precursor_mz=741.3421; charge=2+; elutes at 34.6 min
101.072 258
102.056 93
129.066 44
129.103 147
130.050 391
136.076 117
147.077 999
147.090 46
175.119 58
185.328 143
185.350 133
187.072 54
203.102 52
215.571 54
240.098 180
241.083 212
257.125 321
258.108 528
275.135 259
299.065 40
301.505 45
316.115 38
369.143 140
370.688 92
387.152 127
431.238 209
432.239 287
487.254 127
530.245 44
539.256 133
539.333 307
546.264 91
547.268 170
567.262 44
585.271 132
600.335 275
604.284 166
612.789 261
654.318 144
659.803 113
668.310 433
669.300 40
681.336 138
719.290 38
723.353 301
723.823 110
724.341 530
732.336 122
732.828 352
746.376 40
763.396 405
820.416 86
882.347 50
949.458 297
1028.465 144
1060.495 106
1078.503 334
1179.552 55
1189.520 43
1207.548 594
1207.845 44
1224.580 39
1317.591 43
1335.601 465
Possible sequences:
1. KKN[Deamidated]DIYGEEEQQ, 70%
Measured neutral mass: 1480.670 Da
Labelled peaks:
immonium Q	101.072
immonium E	102.056
y1-H2O+	129.066
y1-NH3+	130.050
immonium Y	136.076
y1+	147.077
int(GE)	187.072
y2-H2O+	257.125
y2-NH3+	258.108
y2+	275.135
int(GEE)	316.115
y3-NH3+	387.152
b4+	487.254
b5+	600.335
b10++	604.284
b11-NH3++	659.803
b11++	668.310
y6+	719.290
prec-H2O++	732.336
prec-NH3++	732.828
b6-NH3+	746.376
b6+	763.396
b7+	820.416
y7+	882.347
b8+	949.458
b9-H2O+	1060.495
b9+	1078.503
a10+	1179.552
b10-H2O+	1189.520
b10+	1207.548
b11-H2O+	1317.591
b11+	1335.601

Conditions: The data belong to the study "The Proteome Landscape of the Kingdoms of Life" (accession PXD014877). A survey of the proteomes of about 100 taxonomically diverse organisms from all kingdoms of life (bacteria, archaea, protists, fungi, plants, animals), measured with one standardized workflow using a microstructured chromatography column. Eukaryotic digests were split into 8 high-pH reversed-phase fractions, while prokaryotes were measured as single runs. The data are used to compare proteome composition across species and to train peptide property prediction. The sample: organism: Gallus gallus; fraction: high-pH fraction 7. Proteins were proteolysed with trypsin. Acquired on Q Exactive with HCD.